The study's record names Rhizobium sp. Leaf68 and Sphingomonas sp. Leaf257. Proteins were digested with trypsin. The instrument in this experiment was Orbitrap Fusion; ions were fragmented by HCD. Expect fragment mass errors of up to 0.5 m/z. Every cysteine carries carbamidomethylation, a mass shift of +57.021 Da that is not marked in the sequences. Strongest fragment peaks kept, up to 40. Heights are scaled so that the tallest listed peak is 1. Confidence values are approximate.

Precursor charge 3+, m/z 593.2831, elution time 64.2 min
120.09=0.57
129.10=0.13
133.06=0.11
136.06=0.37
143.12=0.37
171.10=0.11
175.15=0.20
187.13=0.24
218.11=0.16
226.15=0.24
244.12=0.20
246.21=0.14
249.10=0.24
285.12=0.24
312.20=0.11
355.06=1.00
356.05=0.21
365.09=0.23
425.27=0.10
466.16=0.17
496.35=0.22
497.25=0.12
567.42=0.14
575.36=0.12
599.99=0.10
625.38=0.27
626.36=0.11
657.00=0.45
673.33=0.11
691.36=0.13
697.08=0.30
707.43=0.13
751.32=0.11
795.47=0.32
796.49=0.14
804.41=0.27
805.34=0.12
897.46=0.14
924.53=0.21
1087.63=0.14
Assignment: CGFTPQYEGLEALHR - firm, 99%
Modified residues: only the fixed ones
Elemental formula: C78H116N22O24S
Mass error: +1.2 ppm
Matched intensity: 48%
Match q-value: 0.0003
Observed mass: 1776.827 Da
Order not shown by the fragments: C1-G2, P5-Q6, G9-L10
Ion assignments: 120.09 imm F | 133.06 a1 | 136.06 imm Y | 175.15 y1 | 218.11 b2 | 312.20 y2 | 365.09 b3 | 425.27 y3 | 466.16 b4 | 496.35 y4 | 625.38 y5 | 626.36 y5 M+1 | 657.00 y11 2+ | 673.33 b6-H2O | 691.36 b6 | 707.43 y12 2+ | 795.47 y7 | 796.49 y7 M+1 | 924.53 y8 | 1087.63 y9